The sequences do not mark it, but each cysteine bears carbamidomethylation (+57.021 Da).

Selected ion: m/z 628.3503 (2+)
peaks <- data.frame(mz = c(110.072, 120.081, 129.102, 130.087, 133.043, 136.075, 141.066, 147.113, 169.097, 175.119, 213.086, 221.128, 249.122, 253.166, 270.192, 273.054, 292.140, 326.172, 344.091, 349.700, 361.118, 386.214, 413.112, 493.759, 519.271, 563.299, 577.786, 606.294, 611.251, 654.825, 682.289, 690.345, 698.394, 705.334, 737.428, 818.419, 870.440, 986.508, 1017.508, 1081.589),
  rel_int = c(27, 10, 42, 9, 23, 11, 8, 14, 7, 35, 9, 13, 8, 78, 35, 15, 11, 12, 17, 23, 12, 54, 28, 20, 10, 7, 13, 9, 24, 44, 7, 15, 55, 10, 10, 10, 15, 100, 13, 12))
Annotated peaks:
- 175.119: y1
- 519.271: y4
- 705.334: y6
- 818.419: y7
- 986.508: y9
- 493.759: y9 2+
- 270.192: b2
- 737.428: b7
- 1081.589: b10
- 563.299: y10-NH3 2+
- 253.166: b2-NH3
- 133.043: immonium C(cam)
Candidate peptides:
1) LRPALGECLAR (99%)
Molecular formula: C53H94N18O15S
Monoisotopic mass: 1254.6867 Da
Precursor mass error: -0.5 ppm
Matched intensity: 40%
Organism: Mus musculus

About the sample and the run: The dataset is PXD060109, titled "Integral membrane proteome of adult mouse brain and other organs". The sample material stems from Mus musculus. Protease used: trypsin.